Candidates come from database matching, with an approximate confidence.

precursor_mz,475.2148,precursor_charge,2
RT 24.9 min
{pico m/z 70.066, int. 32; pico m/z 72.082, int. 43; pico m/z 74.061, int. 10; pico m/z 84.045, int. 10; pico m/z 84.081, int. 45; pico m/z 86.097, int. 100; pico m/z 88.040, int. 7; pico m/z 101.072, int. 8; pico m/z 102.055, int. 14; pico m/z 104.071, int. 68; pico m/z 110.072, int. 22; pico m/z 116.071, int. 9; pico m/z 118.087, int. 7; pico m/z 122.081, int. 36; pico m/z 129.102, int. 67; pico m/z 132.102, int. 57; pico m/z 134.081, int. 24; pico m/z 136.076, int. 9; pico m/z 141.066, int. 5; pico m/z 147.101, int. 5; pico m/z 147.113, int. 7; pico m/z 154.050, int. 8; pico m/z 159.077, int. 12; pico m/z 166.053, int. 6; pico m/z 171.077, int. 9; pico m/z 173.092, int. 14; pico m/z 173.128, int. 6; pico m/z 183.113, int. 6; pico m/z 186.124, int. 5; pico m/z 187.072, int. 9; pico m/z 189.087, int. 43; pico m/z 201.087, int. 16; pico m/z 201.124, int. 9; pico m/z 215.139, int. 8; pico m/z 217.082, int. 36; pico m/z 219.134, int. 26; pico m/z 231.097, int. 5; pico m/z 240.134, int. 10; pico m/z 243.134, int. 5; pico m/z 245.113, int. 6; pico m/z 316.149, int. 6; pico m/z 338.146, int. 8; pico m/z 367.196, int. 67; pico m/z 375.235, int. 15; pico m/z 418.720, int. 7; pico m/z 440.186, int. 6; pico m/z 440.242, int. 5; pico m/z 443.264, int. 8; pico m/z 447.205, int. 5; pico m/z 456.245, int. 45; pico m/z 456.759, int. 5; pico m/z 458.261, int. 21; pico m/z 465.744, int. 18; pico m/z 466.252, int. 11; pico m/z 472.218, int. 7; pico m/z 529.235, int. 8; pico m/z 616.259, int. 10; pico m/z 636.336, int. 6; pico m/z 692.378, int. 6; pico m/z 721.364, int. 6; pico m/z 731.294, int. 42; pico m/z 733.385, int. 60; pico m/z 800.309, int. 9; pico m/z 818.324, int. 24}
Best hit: READGSDSL
Confidence in the match: about even, 60%
Other contenders: RENESDSL (less likely, 35%)
More than one peptide fits the precursor and some of the fragments.
Explained peaks for the first candidate:
84.045 → E-H2O immonium
86.097 → L/I immonium
88.040 → D immonium
102.055 → E immonium
132.102 → y1+
201.124 → y2-H2O+
219.134 → y2+
316.149 → y3-H2O+
472.218 → b4+
529.235 → b5+
616.259 → b6+
731.294 → b7+
800.309 → b8-H2O+
818.324 → b8+

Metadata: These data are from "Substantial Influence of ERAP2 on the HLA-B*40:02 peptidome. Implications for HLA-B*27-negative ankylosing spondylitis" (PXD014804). Source species: Homo sapiens. Conditions of this sample: strain: HMy2.C1R transfected with HLA-B*40:02; material: B lymphoblastoid cells; extract: HLA class I-bound peptides (W6/32 immunoaffinity, acid elution). The peptides were measured without protease digestion. How were the spectra acquired? On Q Exactive, using HCD.